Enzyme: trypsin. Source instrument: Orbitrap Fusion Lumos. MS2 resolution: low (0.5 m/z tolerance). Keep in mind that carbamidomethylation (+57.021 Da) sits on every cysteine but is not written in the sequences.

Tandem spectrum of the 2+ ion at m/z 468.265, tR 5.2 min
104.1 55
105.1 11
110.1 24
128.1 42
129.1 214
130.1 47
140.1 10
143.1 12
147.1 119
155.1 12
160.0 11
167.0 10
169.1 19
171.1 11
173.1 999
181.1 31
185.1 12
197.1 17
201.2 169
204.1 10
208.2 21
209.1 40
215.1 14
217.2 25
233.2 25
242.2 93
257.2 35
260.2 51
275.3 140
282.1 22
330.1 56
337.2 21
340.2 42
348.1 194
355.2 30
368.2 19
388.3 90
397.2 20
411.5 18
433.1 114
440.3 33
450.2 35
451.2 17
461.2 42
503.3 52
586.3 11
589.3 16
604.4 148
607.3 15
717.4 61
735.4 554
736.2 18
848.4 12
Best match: SIMTDIKK
Estimated confidence: 99%
Mods: none | Chemical formula: C40H74N10O13S | Calculated mass: 934.5158 Da | Share of listed intensity explained: 71% | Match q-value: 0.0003
Matched peaks: 104.1 immonium M, 129.1 y1-18, 147.1 y1, 173.1 a2, 201.2 b2, 257.2 y2-18, 275.3 y2, 388.3 y3, 433.1 b4, 503.3 y4, 604.4 y5, 717.4 y6-18, 735.4 y6, 736.2 y6 isotope